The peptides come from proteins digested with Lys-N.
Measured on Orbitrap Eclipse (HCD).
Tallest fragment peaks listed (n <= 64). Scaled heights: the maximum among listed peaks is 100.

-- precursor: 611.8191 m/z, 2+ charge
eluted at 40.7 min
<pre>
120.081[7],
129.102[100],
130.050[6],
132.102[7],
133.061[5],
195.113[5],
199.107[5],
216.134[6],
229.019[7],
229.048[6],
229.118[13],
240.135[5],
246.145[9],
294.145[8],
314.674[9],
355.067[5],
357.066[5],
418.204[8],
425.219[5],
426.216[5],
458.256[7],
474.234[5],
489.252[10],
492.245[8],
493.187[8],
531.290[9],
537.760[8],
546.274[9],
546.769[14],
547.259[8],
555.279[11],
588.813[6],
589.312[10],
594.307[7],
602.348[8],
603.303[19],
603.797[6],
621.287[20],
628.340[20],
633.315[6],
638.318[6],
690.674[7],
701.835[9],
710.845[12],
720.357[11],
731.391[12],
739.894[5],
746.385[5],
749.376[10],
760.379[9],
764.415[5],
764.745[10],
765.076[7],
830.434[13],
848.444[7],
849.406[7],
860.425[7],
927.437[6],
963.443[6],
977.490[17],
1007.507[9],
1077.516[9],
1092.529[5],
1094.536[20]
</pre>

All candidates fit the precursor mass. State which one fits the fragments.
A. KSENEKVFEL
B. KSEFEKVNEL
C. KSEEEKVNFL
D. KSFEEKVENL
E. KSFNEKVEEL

D

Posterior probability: 0.99
Fragment matches: 120.081 [Imm-F]; 132.102 [y1+]; 199.107 [b2-NH3+]; 216.134 [b2+]; 229.118 [y2-NH3+]; 246.145 [y2+]; 474.234 [b4-H2O+]; 489.252 [b8++]; 492.245 [b4+]; 537.760 [b9-NH3++]; 546.274 [b9++]; 602.348 [y5+]; 603.303 [prec-NH3++]; 621.287 [b5+]; 731.391 [y6+]; 749.376 [b6+]; 830.434 [b7-H2O+]; 848.444 [b7+]; 860.425 [y7+]; 977.490 [b8+]; 1007.507 [y8+]; 1077.516 [y9-NH3+]; 1094.536 [y9+]